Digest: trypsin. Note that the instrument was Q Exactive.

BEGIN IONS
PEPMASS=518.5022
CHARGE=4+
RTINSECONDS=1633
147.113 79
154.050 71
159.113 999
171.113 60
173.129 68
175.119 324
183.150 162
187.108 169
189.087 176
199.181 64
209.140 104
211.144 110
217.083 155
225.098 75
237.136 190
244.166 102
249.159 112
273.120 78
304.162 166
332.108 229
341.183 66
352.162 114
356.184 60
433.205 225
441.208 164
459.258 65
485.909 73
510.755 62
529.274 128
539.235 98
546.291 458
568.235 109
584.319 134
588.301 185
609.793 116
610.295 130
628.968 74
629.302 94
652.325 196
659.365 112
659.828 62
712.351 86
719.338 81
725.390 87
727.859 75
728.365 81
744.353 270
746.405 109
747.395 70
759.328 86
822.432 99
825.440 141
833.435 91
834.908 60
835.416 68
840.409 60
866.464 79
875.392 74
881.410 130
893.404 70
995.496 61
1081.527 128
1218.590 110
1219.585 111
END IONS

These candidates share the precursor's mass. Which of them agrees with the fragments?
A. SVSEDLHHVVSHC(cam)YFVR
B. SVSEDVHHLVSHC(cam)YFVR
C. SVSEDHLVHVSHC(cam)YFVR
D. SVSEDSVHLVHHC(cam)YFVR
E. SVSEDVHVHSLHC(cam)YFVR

E, sequence SVSEDVHVHSLHC(cam)YFVR. For the b and y ions, the match counts are 9 for A, 9 for B, 9 for C, 8 for D and 12 for E.

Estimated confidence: 99%
Explained peaks: a2+ = 159.113 | y1+ = 175.119 | b2+ = 187.108 | internal SED = 332.108 | internal DVH = 352.162 | y6++ = 441.208 | y4+ = 584.319 | y9++ = 609.793 | y9++ isotope = 610.295 | y15+++ = 628.968 | y15+++ isotope = 629.302 | y11++ = 727.859 | y11++ isotope = 728.365 | y5+ = 744.353 | y13++ = 834.908 | y13++ isotope = 835.416 | y6+ = 881.410 | y8+ = 1081.527 | y9+ = 1218.590 | y9+ isotope = 1219.585